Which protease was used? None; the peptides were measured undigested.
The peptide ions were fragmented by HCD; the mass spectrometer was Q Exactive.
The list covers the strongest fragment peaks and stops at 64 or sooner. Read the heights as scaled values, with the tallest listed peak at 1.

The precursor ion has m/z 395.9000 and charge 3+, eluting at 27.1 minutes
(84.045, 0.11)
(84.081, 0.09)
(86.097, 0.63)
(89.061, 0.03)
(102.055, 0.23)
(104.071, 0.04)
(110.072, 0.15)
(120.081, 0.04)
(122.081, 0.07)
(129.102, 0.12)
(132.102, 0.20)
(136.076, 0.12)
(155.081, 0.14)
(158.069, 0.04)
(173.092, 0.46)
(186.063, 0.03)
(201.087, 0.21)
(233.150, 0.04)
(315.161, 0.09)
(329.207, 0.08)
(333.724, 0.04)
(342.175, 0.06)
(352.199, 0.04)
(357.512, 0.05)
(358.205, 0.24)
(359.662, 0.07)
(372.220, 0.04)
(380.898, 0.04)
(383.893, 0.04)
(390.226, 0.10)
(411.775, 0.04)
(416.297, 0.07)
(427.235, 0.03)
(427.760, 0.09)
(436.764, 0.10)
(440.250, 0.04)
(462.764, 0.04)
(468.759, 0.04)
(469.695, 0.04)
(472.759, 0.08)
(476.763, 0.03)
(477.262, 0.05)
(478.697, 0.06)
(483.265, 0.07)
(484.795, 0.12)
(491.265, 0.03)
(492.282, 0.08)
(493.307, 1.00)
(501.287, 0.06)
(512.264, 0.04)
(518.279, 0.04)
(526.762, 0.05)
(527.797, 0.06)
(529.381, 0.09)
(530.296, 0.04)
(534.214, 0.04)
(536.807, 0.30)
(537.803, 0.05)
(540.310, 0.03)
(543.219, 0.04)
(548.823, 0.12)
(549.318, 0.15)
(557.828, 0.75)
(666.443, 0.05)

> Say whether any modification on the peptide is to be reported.
Nope.

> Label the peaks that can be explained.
{"Imm-E-H2O": 84.045, "Imm-K-NH3": 84.081, "Imm-L/I": 86.097, "Imm-E": 102.055, "Imm-H": 110.072, "y1": 132.102, "Imm-Y": 136.076, "a2": 173.092, "b2": 201.087, "y7³⁺": 329.207, "y5²⁺": 333.724, "y8³⁺": 372.220, "parent-NH3³⁺": 390.226, "y6²⁺": 411.775, "y3": 416.297, "y7-NH3²⁺": 484.795, "y7²⁺": 493.307, "b8²⁺": 527.797, "y4": 529.381, "y8-H2O²⁺": 548.823, "y8-NH3²⁺": 549.318, "y8²⁺": 557.828, "y5": 666.443}

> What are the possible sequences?
AEYRHLRKL - 0.99